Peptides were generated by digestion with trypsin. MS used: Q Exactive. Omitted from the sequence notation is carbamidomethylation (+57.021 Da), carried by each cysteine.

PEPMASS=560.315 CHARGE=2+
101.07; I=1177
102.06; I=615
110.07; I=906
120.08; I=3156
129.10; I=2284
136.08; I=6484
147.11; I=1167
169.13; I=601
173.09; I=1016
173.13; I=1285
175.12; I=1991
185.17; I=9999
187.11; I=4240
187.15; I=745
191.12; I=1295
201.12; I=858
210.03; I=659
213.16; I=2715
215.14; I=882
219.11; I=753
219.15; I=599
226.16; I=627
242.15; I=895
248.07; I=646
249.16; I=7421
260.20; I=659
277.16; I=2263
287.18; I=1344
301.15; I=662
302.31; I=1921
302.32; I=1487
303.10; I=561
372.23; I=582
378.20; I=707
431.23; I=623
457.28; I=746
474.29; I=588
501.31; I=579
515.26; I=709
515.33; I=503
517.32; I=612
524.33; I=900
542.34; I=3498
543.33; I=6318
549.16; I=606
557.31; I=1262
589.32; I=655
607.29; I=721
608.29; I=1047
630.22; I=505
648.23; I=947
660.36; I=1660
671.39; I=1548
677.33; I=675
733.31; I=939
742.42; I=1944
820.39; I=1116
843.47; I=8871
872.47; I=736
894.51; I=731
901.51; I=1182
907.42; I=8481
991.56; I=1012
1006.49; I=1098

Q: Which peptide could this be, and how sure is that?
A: YITAQPLTGR
Match confidence: 99%

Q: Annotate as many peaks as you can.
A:
| m/z | ion |
|---|---|
| 843.47 | y8 |
| 249.16 | a2 |
| 136.08 | imm. Y |
| 543.33 | y5 |
| 277.16 | b2 |
| 175.12 | y1 |
| 742.42 | y7 |
| 671.39 | y6 |
| 101.07 | imm. Q |
| 378.20 | b3 |
| 301.15 | int. TAQ |
| 431.23 | b4-H2O |

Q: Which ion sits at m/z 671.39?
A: It is y6 at m/z 671.39: the last 6 residues (QPLTGR), charge 1+.